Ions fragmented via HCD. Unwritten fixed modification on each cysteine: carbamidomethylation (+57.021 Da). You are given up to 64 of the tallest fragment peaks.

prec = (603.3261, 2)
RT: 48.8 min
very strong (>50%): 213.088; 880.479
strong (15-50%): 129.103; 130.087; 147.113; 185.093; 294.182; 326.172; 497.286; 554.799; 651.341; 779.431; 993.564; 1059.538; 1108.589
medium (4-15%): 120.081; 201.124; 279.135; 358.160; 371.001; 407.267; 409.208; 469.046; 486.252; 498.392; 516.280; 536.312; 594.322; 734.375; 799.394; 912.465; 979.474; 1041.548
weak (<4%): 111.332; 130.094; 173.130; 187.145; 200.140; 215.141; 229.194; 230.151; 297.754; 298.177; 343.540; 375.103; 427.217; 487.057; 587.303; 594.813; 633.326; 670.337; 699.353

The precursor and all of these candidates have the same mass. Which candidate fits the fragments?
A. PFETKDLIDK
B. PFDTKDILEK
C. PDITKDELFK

C (PDITKDELFK).

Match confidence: 0.99
What each peak is: 120.081 (imm F), 129.103 (y1-H2O), 130.087 (y1-NH3), 147.113 (y1), 185.093 (a2), 187.145 (int. IT-CO), 213.088 (b2), 215.141 (int. IT), 230.151 (int. TK), 294.182 (y2), 298.177 (a3), 326.172 (b3), 358.160 (int. DEL), 407.267 (y3), 409.208 (b4-H2O), 427.217 (b4), 497.286 (y8++), 536.312 (y4), 554.799 (y9++), 594.322 (prec-H2O++), 594.813 (prec-NH3++), 633.326 (y5-H2O), 651.341 (y5), 670.337 (b6), 779.431 (y6), 880.479 (y7), 912.465 (b8), 993.564 (y8), 1059.538 (b9), 1108.589 (y9)